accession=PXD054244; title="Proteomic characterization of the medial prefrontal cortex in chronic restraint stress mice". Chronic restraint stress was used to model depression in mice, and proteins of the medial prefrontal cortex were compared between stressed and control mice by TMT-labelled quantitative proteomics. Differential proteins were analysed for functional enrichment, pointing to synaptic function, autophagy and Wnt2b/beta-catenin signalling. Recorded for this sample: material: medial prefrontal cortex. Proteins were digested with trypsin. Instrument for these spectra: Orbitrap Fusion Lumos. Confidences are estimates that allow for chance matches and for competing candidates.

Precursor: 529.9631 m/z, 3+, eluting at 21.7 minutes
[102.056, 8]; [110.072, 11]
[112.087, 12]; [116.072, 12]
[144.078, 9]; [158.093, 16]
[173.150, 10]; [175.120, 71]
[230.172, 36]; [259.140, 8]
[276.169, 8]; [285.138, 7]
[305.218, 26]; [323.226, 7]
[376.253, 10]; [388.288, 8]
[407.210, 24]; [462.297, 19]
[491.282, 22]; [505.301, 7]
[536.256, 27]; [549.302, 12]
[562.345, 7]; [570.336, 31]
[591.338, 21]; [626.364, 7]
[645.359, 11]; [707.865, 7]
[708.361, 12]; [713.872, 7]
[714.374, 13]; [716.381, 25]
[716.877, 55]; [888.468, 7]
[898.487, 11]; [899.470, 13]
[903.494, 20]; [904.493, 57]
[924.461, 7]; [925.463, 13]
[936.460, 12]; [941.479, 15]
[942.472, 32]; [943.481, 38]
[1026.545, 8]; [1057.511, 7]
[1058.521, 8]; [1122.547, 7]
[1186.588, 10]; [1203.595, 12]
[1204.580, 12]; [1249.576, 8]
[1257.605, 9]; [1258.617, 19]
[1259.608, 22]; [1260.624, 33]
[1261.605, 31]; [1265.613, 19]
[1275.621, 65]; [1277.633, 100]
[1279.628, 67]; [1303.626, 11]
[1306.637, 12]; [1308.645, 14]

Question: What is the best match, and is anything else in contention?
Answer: (tmtpro)-ADK(tmtpro)EEMTR
Est. probability: 0.99
Next best: none found

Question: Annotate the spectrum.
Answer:
mz,ion
102.056,Imm-E
112.087,Imm-R-NH3
158.093,y1-NH3
175.120,y1
259.140,y2-NH3
276.169,y2
305.218,intact tag
376.253,b1
407.210,y3
462.297,b3++
491.282,b2
536.256,y4
549.302,y6++
591.338,b5++

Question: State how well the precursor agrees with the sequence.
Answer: Calculated m/z: 529.9601; error: +5.7 ppm.